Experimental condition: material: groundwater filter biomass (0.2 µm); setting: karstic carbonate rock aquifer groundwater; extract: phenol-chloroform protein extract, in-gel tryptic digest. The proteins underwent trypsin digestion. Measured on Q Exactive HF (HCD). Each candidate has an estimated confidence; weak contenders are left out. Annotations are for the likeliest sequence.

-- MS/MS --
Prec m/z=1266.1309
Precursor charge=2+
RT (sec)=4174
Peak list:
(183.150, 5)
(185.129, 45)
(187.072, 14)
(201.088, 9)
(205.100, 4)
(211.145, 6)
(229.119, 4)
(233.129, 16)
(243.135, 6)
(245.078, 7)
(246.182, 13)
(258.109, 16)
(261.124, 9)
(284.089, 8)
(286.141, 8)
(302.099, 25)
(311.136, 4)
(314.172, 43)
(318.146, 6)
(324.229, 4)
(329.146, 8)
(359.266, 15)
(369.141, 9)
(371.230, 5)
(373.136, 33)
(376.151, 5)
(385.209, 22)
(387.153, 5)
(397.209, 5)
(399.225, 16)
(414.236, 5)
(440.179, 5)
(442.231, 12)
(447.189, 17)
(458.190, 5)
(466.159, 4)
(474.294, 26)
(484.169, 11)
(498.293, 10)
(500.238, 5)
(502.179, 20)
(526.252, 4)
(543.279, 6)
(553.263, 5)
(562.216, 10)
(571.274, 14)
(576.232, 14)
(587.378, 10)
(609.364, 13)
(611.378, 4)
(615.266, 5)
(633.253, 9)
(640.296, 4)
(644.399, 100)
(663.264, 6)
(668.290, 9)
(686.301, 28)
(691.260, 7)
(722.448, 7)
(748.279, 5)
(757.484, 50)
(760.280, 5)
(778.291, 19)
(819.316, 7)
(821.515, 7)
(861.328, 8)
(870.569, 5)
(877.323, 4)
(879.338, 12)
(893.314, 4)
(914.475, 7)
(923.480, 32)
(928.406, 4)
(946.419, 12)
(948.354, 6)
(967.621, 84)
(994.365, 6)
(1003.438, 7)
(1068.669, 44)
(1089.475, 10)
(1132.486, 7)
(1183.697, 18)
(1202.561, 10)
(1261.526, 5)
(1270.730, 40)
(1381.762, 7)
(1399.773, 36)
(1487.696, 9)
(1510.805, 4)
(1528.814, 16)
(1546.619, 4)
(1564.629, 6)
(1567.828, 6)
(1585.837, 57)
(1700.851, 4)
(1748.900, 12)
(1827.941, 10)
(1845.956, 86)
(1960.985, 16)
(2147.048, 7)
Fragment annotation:
246.182 y2
359.266 y3
474.294 y4
587.378 y5
644.399 y6
757.484 y7
870.569 y8
967.621 y9
1068.669 y10
1183.697 y11
1270.730 y12
1399.773 y13
1528.814 y14
1585.837 y15
1748.900 y16
1845.956 y17
923.480 y17++
1960.985 y18
2147.048 y20
185.129 b2
314.172 b3
385.209 b4
442.231 b5
571.274 b6
686.301 b7
946.419 b9
1003.438 b10
1132.486 b11
1261.526 b12
1564.629 b15
1381.762 y13-H2O
1510.805 y14-H2O
1567.828 y15-H2O
1827.941 y17-H2O
914.475 y17-H2O++
553.263 b6-H2O
668.290 b7-H2O
928.406 b9-H2O
1546.619 b15-H2O
414.236 a5
543.279 a6
183.150 internal PI-CO
187.072 internal GE
201.088 internal EA
211.145 internal PI
229.119 internal LD
233.129 internal PY-CO
243.135 internal LE
245.078 internal ED
258.109 internal EAG
261.124 internal PY
284.089 internal GED-H2O
286.141 internal GLD
302.099 internal GED
318.146 internal PYG
324.229 internal PII
373.136 internal AGED
376.151 internal DPY
387.153 internal EAGE
399.225 internal IGLD
447.189 internal PYGE
576.232 internal PYGEE
609.364 internal PIIGLD
663.264 internal PYGEES
Sequence: ALEAGEDPYGEESDTPIIGLDLVK
Confidence: 99%
Other candidates: none
Mods: none | Chemical formula: C111H175N25O42 | Intensity explained: 82% | Neutral mass: 2530.247 Da